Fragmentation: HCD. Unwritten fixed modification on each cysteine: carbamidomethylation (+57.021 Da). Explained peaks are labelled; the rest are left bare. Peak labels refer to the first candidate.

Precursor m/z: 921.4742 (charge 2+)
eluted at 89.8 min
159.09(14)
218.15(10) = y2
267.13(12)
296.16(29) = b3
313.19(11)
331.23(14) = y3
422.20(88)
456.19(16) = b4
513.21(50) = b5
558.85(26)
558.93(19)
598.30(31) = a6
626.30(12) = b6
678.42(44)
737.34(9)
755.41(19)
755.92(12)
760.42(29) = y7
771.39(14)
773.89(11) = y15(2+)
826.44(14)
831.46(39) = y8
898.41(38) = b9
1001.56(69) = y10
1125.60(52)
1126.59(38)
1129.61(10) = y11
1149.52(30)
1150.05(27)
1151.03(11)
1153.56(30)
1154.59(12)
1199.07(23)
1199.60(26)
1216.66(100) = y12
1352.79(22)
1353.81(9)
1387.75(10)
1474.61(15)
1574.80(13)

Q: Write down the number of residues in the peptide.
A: The peptide has 18 residues.

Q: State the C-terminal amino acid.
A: K = lysine.

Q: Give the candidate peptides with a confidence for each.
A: [Gln->pyro-Glu]-QIACGISQGLADNTVIAK, probability 0.99

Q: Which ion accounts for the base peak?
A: The ion y12 accounts for m/z 1216.66: the last 12 residues (SQGLADNTVIAK), charge 1+.

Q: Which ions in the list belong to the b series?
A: b3, b4, b5, b6 and b9.

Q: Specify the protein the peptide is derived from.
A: Threonine--tRNA ligase 1, cytoplasmic (TARS1, P26639), residues 104 to 121.